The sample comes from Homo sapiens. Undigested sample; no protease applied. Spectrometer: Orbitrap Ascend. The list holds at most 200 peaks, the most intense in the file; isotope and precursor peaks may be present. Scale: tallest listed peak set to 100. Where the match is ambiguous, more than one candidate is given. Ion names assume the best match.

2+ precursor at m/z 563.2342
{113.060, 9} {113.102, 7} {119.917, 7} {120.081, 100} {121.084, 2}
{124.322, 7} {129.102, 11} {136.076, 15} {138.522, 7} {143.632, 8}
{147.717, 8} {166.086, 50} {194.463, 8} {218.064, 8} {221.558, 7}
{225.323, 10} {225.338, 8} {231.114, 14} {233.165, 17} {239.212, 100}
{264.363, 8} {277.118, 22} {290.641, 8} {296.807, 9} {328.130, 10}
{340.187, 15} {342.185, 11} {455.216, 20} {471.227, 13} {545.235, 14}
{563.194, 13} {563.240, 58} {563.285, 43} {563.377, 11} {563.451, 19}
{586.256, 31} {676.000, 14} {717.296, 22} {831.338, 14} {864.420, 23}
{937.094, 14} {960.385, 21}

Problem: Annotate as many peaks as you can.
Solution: 120.081 imm F, 121.084 imm F iso1, 166.086 y1, 277.118 y2-H2O, 340.187 PLE internal, 342.185 b3, 455.216 PLED internal, 471.227 b4, 586.256 b5, 717.296 b6, 831.338 b7, 960.385 b8

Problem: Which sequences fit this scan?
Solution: MPLEDMNEF
Certainty: very strong, 98%
Close rivals: none close

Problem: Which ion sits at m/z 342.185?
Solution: That peak, m/z 342.185, is b3: the first 3 residues (MPL), charge 1+.

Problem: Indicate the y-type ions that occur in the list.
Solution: y1.